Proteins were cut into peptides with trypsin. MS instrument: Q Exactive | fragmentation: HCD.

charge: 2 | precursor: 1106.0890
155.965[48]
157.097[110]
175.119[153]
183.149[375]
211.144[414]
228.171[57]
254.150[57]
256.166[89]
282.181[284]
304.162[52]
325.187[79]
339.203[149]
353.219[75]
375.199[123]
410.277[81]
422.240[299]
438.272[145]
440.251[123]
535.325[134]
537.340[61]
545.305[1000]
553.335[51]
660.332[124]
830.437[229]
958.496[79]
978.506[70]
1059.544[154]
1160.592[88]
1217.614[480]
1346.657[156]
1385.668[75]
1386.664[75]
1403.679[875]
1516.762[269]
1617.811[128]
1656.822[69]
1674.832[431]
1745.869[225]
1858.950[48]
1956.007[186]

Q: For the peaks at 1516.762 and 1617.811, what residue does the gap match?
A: Observed difference: 101.049. Matching residue: threonine (T). Residue mass: 101.048.

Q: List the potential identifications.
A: GVVPLAGTIGEGTTQGLDGLAER
How sure: very high

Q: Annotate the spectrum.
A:
545.305: y5
1403.679: y14
1217.614: y12
1674.832: y17
211.144: internal-PL
183.149: internal-PL-CO
282.181: internal-PLA
1516.762: y15
830.437: y8
1745.869: y18
1956.007: y20
1346.657: y13
1059.544: y10
175.119: y1
339.203: internal-PLAG
1617.811: y16
660.332: y6
440.251: internal-PLAGT
375.199: y3
157.097: b2
256.166: b3
1160.592: y11
958.496: y9
1386.664: y14-H2O isotope
1385.668: y14-H2O
353.219: b4
978.506: y20++
1656.822: y17-H2O
537.340: b6
228.171: a3
304.162: y2
553.335: internal-PLAGTI
1858.950: y19

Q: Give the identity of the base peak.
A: The signal at m/z 545.305 corresponds to y5, namely the last 5 residues (GLAER), charge 1+.

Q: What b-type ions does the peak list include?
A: b2, b3, b4 and b6.

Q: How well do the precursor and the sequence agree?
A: Against the calculated m/z of 1106.0844, the error is +4.1 ppm.